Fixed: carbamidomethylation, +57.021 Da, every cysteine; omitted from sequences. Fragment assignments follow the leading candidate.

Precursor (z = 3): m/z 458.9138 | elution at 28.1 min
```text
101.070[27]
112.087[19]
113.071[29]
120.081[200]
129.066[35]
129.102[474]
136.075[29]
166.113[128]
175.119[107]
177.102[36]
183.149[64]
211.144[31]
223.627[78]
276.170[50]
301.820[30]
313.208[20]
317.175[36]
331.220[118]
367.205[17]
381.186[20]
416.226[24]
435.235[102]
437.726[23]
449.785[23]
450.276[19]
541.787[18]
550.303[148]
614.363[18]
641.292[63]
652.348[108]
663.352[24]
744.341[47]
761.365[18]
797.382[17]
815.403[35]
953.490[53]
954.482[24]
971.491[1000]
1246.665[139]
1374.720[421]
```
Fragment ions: y1+ +R at 175.119 | y2+ +R at 331.220 | y2++ at 166.113 | y3++ +D at 223.627 | y5+ +WE at 761.365 | y5++ at 381.186 | y6++ +I at 437.726 | y8++ +KP at 550.303 | y8+++ at 367.205 | y9+ +F at 1246.665 | y9+++ at 416.226 | y10++ +G at 652.348 | y10+++ at 435.235 | b2+ +AG at 129.066 | b6+ at 614.363 | y2-H2O+ at 313.208 | y5-NH3+ at 744.341 | y7-H2O+ at 953.490 | y7-NH3+ at 954.482 | y8-NH3++ at 541.787 | a2+ at 101.070 | prec+ at 1374.720 | internal PI-CO at 183.149 | internal PI at 211.144 | internal FK at 276.170 | internal PIWED at 641.292 | immonium R-NH3 at 112.087 | immonium F at 120.081
Top hit: AGFKPIWEDRR (99%)
Formula: C63H95N19O16; Mass error: -0.6 ppm; Explained intensity: 55%; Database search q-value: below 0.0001; From protein: Uncharacterized protein (SMACR_02575, A0A8S8ZX49); Species: Sordaria macrospora; Measured neutral mass: 1373.720 Da

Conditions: organism=Sordaria macrospora. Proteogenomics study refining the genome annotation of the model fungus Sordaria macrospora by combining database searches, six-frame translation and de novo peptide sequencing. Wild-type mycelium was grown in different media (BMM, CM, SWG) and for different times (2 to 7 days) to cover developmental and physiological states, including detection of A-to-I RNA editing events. Conditions of this sample: strain: R19027 (wild type); genotype: wild type; genome: PRJNA391581; material: mycelium; time: 7 days; medium: BMM liquid medium; method: trypsin digestion, pH 8. Digest: trypsin.